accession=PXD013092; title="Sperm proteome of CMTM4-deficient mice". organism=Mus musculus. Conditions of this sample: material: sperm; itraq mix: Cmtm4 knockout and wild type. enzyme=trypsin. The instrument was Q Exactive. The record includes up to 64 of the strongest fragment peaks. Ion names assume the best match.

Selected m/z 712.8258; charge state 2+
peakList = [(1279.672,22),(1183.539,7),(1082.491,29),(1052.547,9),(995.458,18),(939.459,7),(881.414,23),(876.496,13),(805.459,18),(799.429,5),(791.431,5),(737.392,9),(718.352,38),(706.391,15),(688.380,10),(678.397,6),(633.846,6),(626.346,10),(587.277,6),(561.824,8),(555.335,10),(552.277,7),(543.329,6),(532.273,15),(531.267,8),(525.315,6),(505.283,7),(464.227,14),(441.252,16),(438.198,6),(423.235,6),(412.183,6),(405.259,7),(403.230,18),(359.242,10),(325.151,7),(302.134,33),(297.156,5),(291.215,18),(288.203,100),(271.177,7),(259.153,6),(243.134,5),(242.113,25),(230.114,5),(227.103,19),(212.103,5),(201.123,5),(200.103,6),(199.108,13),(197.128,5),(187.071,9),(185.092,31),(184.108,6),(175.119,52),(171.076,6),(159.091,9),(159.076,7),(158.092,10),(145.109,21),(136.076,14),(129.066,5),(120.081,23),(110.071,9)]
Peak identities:
ion	m/z
y1 +R	175.119
y2 +L	288.203
y3 +D	403.230
y4 +E	532.273
y5 +W	718.352
y6 +Y	881.414
y7 +N	995.458
y8 +S	1082.491
y9 +T	1183.539
b2 +(ac)-AA	185.092
b3 +G	242.113
y1-NH3	158.092
y2-NH3	271.177
b4-H2O	325.151
b5-H2O	412.183
int. AG	129.066
int. GT	159.076
int. AGT-H2O	212.103
int. AGT	230.114
Imm-Y	136.076
Imm-W	159.091
Top hit: (ac)-AAGTSNYWEDLR
Confidence: confident
Mods: acetylation on the N-terminus
Elemental formula: C62H89N17O22
Calculated mass: 1423.6368 Da
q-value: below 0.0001
Source protein: Golgi SNAP receptor complex member 1 (Gosr1, O88630)
Organism: Mus musculus
Observed mass: 1423.637 Da
Residues the ladder does not order: A1-A2